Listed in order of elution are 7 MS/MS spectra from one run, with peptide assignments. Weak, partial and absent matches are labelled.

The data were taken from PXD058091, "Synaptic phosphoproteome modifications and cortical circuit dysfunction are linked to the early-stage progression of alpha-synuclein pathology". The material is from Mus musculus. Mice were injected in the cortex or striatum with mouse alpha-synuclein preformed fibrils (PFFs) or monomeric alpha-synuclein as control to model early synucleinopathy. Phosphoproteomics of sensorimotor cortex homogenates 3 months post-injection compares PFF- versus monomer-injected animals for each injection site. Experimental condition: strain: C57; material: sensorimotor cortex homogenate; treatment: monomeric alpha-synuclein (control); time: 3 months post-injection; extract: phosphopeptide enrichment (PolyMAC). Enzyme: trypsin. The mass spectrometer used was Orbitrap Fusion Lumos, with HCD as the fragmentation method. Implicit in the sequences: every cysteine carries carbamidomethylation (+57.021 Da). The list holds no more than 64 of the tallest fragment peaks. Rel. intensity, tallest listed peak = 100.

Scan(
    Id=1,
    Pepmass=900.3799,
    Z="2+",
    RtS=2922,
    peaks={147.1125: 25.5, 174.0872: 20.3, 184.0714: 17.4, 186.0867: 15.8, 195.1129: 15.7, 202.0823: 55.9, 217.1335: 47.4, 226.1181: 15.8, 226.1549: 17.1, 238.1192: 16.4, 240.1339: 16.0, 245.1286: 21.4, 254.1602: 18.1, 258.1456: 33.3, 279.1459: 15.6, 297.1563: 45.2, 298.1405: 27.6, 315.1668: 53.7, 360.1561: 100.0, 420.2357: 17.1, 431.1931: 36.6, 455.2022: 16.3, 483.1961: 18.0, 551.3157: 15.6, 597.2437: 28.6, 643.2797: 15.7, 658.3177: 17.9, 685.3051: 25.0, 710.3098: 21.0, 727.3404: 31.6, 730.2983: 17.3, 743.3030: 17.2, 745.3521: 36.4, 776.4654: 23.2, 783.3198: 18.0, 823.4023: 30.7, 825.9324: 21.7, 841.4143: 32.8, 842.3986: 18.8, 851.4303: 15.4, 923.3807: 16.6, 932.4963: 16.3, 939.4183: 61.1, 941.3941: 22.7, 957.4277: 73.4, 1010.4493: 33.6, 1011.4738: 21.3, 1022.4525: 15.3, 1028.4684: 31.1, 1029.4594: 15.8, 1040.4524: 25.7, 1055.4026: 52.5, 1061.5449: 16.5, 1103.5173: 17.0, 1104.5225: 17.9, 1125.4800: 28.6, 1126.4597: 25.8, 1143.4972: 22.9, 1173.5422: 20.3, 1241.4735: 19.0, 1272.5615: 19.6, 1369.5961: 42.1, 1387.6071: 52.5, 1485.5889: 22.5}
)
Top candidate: NSLPFDAPDSS(+79.97)QEGQK [85%]; NSLPFDAPDS(+79.97)SQEGQK [15%]
Mods: phosphorylation on S11
Bond coverage: 7 of 15
Fragment assignments (first sequence): y1 at 147.1125, a2 at 174.0872, b2-H2O at 184.0714, internal-GQ at 186.0867, b2 at 202.0823, internal-PF-CO at 217.1335, internal-PF at 245.1286, y2-NH3 at 258.1456, b3-H2O at 297.1563, b3-NH3 at 298.1405, b3 at 315.1668, internal-PFD at 360.1561, internal-PFDA at 431.1931, y6-H3PO4 at 658.3177, b7-H2O at 727.3404, y13(2+) at 743.3030, b7 at 745.3521, b8 at 842.3986, b9-H2O at 939.4183, b9 at 957.4277, y10-H3PO4 at 1028.4684, y9 at 1055.4026, y11-H3PO4 at 1143.4972, y11 at 1241.4735, y13-H3PO4 at 1387.6071, y13 at 1485.5889

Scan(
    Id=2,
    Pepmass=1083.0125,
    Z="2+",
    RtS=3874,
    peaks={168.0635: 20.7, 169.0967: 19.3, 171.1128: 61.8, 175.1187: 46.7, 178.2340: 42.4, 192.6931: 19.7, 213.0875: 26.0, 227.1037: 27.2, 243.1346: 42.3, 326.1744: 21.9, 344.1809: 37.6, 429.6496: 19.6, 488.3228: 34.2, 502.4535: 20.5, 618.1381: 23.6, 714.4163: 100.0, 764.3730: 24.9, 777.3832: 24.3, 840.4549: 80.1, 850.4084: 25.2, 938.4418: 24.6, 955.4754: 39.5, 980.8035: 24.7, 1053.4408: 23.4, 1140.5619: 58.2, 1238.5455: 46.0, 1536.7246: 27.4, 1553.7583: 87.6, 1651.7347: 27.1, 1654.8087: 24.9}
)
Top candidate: AVLETPSTQGQDGS(+79.97)PESLIR [90%]
Mods: phosphorylation on S14
Bond coverage: 7 of 19
Fragment assignments: b2 at 171.1128, y1 at 175.1187, internal-PE at 227.1037, internal-LE at 243.1346, internal-LET-H2O at 326.1744, internal-LET at 344.1809, y4 at 488.3228, y6 at 714.4163, y15-H3PO4(2+) at 777.3832, y8-H3PO4 at 840.4549, y8 at 938.4418, y9-H3PO4 at 955.4754, y11-H3PO4 at 1140.5619, y11 at 1238.5455, y15-H3PO4 at 1553.7583, y15 at 1651.7347, y16-H3PO4 at 1654.8087

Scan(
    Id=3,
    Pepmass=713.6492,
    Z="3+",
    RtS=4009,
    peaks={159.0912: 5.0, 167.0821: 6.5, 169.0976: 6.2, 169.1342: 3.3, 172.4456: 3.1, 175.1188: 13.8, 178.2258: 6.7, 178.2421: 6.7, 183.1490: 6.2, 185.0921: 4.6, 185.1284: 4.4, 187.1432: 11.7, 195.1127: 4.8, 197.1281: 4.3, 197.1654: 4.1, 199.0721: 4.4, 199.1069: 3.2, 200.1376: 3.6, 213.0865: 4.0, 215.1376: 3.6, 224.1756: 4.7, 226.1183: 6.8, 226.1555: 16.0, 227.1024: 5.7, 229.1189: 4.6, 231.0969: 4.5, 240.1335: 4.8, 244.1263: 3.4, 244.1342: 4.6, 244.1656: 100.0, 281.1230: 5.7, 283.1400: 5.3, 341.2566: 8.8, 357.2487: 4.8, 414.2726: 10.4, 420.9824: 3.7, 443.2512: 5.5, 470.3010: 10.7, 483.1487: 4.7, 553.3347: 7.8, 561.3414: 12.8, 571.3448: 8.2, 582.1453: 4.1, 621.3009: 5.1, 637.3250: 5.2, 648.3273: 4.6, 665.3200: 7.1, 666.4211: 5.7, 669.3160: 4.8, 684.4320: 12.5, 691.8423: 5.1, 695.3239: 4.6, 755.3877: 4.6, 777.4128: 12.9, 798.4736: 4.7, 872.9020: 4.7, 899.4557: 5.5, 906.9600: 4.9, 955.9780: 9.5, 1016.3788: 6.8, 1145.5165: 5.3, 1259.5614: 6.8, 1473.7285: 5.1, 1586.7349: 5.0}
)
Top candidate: KIVETINS(+79.97)DS(+79.97)DSEFGIPK [95%]
Mods: phosphorylation on S8 and phosphorylation on S10
Bond coverage: 10 of 17
Fragment assignments: internal-TI-CO at 187.1432, internal-TI-H2O at 197.1281, internal-ET-H2O at 213.0865, internal-TI at 215.1376, b2-H2O at 224.1756, y2-H2O at 226.1555, internal-VE at 229.1189, internal-ET at 231.0969, y2 at 244.1656, b3 at 341.2566, y3 at 357.2487, y4 at 414.2726, internal-IVET at 443.2512, b4 at 470.3010, b5-H2O at 553.3347, y5 at 561.3414, b5 at 571.3448, b6-H2O at 666.4211, b6 at 684.4320, y7 at 777.4128, b7 at 798.4736

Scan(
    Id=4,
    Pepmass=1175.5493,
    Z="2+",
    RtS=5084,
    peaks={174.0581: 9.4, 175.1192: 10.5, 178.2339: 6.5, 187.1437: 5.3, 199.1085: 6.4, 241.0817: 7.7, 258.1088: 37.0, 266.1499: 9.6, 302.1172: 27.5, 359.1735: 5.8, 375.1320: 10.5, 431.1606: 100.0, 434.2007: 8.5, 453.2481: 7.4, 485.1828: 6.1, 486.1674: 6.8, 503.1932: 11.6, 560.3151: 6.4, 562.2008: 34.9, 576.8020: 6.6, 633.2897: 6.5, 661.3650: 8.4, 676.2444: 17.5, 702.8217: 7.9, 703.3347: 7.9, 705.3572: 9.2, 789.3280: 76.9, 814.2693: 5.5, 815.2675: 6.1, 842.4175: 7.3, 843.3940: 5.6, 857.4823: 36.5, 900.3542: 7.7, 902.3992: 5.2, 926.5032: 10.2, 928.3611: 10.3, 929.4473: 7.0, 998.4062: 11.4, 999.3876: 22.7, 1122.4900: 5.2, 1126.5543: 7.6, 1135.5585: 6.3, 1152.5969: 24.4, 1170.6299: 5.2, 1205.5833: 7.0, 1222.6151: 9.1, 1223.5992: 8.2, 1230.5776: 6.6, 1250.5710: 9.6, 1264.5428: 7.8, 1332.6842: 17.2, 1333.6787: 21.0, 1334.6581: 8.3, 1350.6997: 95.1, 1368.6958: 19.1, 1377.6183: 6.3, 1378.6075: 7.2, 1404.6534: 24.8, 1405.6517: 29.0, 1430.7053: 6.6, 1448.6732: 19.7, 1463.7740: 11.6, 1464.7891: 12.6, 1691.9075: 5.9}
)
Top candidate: (+42.01)-MQEMNLLPTPES(+79.97)PVTRQEK [99%]
Mods: acetylation on the N-terminus and phosphorylation on S12
Bond coverage: 11 of 18
Fragment assignments: b1 at 174.0581, internal-PT at 199.1085, internal-QE at 258.1088, b2 at 302.1172, internal-MNL at 359.1735, internal-EMN at 375.1320, b3 at 431.1606, internal-QEMN at 503.1932, y4 at 560.3151, b4 at 562.2008, y10-H3PO4(2+) at 576.8020, y5 at 661.3650, b5 at 676.2444, b6 at 789.3280, y7 at 857.4823, b7 at 902.3992, y8-H3PO4 at 926.5032, precursor-H3PO4(2+) at 1126.5543, y10-H3PO4 at 1152.5969, y10 at 1250.5710, y12-H3PO4 at 1350.6997, y12 at 1448.6732, y13-H3PO4 at 1463.7740, y13-H3PO4 M+1 at 1464.7891

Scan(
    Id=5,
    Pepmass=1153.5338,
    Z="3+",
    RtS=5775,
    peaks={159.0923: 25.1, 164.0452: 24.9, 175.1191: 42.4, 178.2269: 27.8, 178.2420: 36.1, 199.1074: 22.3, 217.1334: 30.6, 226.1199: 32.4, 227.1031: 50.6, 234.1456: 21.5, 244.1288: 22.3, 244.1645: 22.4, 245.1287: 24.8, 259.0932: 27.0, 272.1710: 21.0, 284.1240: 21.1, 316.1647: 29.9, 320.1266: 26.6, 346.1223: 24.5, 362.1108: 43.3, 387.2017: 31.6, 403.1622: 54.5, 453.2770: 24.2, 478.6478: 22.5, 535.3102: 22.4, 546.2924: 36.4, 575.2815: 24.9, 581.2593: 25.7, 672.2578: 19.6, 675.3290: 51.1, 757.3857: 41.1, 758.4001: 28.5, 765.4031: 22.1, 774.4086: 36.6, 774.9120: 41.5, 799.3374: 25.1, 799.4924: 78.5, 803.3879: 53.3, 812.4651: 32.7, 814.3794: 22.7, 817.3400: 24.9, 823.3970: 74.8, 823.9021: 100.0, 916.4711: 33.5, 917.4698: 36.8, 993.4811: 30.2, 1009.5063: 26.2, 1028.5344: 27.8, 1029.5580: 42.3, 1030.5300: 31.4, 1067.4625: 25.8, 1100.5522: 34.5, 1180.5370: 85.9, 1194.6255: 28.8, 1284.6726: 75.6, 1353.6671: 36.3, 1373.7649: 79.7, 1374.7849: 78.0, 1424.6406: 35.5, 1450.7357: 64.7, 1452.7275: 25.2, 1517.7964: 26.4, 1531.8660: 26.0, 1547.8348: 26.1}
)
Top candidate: SGHLGSGEGGNGGLPFAACSPPS(+79.97)PSALIQELEER [90%]
Mods: phosphorylation on S23
Bond coverage: 11 of 33
Fragment assignments: y1 at 175.1191, internal-PFA at 316.1647, internal-PPS(+79.97) at 362.1108, internal-PFAA at 387.2017, y4 at 546.2924, y5 at 675.3290, y14-H3PO4(2+) at 774.4086, y14-H3PO4(2+) M+1 at 774.9120, y6 at 803.3879, y14-H2O(2+) at 814.3794, y14(2+) at 823.3970, y14(2+) M+1 at 823.9021, y7 at 916.4711, y7 M+1 at 917.4698, y8 at 1029.5580, b13 at 1067.4625, b14 at 1180.5370, y11 at 1284.6726, b16 at 1424.6406, y13-H3PO4 at 1450.7357, y14-H3PO4 at 1547.8348

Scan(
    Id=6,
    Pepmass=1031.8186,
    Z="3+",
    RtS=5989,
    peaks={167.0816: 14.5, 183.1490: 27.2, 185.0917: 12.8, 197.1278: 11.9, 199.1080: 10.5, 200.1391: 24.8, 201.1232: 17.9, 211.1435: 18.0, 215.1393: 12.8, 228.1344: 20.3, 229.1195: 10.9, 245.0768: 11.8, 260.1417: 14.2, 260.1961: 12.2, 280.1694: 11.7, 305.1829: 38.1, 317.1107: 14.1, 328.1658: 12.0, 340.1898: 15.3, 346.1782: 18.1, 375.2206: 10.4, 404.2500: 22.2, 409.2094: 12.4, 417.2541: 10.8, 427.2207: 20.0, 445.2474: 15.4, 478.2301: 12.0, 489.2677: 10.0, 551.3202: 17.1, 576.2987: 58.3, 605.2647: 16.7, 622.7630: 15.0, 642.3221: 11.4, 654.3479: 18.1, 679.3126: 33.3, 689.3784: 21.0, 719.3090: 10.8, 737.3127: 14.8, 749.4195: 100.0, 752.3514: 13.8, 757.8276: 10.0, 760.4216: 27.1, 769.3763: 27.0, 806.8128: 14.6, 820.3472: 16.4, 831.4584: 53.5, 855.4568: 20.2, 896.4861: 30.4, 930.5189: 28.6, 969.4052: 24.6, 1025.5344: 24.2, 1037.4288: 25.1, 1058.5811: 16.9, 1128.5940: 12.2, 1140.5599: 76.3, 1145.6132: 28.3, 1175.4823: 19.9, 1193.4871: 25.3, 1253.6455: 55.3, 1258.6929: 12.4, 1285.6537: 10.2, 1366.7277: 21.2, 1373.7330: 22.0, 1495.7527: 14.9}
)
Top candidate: S(+79.97)YSSSSGSLMPSLENLDLSQVAAISNDLK [40%]; SYSS(+79.97)SSGSLMPSLENLDLSQVAAISNDLK [15%]; SYS(+79.97)SSSGSLMPSLENLDLSQVAAISNDLK [10%]; SYSSS(+79.97)SGSLMPSLENLDLSQVAAISNDLK [10%]; another sequence or form [25%]
Fragment assignments (first sequence): y2 at 260.1961, internal-SND at 317.1107, y3 at 375.2206, internal-PSLE at 427.2207, y4 at 489.2677, y5 at 576.2987, internal-PSLENL at 654.3479, y6 at 689.3784, y7 at 760.4216, y8 at 831.4584, y9 at 930.5189, b10-H3PO4 at 969.4052, y10 at 1058.5811, y11-NH3 at 1128.5940, y11 at 1145.6132, y12 at 1258.6929, y13 at 1373.7330

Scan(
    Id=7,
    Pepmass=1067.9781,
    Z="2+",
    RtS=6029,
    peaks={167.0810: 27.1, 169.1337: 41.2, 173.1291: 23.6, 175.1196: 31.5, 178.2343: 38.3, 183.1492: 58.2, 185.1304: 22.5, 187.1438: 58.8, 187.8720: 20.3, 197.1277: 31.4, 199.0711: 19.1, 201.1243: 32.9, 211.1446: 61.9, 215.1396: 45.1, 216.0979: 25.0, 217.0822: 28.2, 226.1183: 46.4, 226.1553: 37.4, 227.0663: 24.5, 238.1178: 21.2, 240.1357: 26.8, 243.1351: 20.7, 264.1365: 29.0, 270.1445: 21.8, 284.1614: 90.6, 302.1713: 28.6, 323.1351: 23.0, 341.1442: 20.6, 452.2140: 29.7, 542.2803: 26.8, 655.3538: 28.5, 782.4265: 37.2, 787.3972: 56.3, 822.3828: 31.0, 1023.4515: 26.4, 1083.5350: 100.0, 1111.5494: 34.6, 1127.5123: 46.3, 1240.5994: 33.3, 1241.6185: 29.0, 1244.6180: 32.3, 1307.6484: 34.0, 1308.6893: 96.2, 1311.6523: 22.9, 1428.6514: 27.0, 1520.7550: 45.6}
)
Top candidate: VPSTET(+79.97)EALASNLMGMFEK [40%]; VPST(+79.97)ETEALASNLMGMFEK [35%]; VPS(+79.97)TETEALASNLMGMFEK [15%]
Fragment assignments (first sequence): a2 at 169.1337, b2 at 197.1277, b3 at 284.1614, y10 at 1127.5123, y11 at 1240.5994, y12 at 1311.6523